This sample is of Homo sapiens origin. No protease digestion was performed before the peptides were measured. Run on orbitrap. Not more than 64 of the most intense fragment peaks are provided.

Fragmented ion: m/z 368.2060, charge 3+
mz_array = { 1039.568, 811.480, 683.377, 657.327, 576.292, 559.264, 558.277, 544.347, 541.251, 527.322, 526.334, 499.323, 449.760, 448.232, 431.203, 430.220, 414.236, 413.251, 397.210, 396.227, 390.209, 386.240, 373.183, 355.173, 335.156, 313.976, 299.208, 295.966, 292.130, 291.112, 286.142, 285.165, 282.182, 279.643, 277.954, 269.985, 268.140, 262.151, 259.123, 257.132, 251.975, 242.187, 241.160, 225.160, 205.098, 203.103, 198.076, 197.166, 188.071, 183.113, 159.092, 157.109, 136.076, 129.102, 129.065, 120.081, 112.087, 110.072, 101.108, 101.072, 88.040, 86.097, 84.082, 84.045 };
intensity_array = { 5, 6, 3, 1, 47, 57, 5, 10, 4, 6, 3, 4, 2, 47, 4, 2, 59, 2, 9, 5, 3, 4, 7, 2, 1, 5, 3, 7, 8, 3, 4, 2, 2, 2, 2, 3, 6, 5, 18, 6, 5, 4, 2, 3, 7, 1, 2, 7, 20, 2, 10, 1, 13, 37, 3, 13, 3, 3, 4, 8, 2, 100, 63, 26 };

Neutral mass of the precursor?
The m/z less the proton mass (1.00728), all multiplied by 3, is 1101.596 Da.

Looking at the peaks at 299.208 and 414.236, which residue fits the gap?
gap=115.028; residue=aspartate (D); residue mass=115.027

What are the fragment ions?
* 205.098 = y1
* 292.130 = y2
* 448.232 = y3
* 576.292 = y4
* 242.187 = b2
* 299.208 = b3
* 414.236 = b4
* 527.322 = b5
* 811.480 = b7
* 449.760 = b8(2+)
* 430.220 = y3-18
* 431.203 = y3-17
* 558.277 = y4-18
* 559.264 = y4-17
* 279.643 = y4-18(2+)
* 225.160 = b2-17
* 282.182 = b3-17
* 396.227 = b4-18
* 397.210 = b4-17
* 101.108 = a1
* 386.240 = a4
* 499.323 = a5
* 285.165 = internal QR
* 286.142 = internal LGD
* 84.045 = imm. Q-17
* 84.082 = imm. K-17
* 86.097 = imm. L/I
* 88.040 = imm. D
* 101.072 = imm. Q
* 112.087 = imm. R-17
* 159.092 = imm. W

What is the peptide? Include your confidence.
KLGDLQRSW [almost certain]

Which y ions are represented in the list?
y1, y2, y3 and y4.

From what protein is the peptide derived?
Nesprin-1 (SYNE1, Q8NF91), residues 5936 to 5944.

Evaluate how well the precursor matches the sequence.
The deviation from the calculated m/z of 368.2050 is +2.8 ppm.

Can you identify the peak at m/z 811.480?
You are looking at b7 at m/z 811.480, which corresponds to the first 7 residues (KLGDLQR), charge 1+.